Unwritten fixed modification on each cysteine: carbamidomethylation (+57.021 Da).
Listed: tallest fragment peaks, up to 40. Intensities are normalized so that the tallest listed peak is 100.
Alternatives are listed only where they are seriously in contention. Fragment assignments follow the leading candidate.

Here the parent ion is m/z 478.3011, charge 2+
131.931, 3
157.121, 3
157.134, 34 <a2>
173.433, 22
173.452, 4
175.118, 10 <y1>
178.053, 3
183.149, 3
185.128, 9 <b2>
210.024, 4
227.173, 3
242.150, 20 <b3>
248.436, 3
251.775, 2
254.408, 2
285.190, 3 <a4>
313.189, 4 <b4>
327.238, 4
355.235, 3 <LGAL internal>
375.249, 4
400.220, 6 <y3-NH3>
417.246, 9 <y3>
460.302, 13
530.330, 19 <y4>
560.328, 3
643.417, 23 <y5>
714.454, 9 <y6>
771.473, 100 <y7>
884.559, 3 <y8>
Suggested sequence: ALGALLLER, 99%
Formula: C43H78N12O12 | Calculated mass: 954.5862 Da | Precursor mass error: +1.5 ppm | Protein: CDK5 regulatory subunit-associated protein 2 (Cdk5rap2, Q8K389) | Position in protein: 794-802 | Taxon: Mus musculus | Neutral mass: 954.588 Da | Residues the ladder does not order: L7-E8

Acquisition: The sample under study is from Mus musculus. Recorded for this sample: material: testis lysate; treatment: SLX/SLXL1 antibody immunoprecipitation. The protease used was trypsin. Fragmentation type: HCD.